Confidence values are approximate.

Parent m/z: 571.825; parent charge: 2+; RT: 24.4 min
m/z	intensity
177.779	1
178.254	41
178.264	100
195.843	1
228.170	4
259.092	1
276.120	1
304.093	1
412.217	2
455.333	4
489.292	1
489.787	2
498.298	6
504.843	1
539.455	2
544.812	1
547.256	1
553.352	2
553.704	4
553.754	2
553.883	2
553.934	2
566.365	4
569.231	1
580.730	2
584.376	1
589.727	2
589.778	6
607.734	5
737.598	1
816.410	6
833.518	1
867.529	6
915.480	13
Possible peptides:
1. VKVKEPSVQE, probability 99%
Molecular formula: C50H87N13O17
Monoisotopic mass: 1141.6343 Da
Intensity explained: 22%
Backbone bonds with an ion: 6 of 9
Neutral mass: 1141.635 Da
Order taken from the database: V1-K2, P6-V8
Fragment matches: [(228.170, "b(2)"), (259.092, "y(2)-NH3"), (276.120, "y(2)"), (412.217, "int(PSVQ)"), (455.333, "b(4)"), (489.292, "b(9)-H2O++"), (489.787, "b(9)-NH3++"), (498.298, "b(9)++"), (566.365, "b(5)-H2O"), (584.376, "b(5)"), (816.410, "y(7)"), (867.529, "b(8)"), (915.480, "y(8)")]

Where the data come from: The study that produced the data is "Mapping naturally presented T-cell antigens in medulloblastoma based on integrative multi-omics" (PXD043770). This one is from Homo sapiens. The peptides were measured without protease digestion. MS/MS on Orbitrap Fusion Lumos, fragmentation by CID.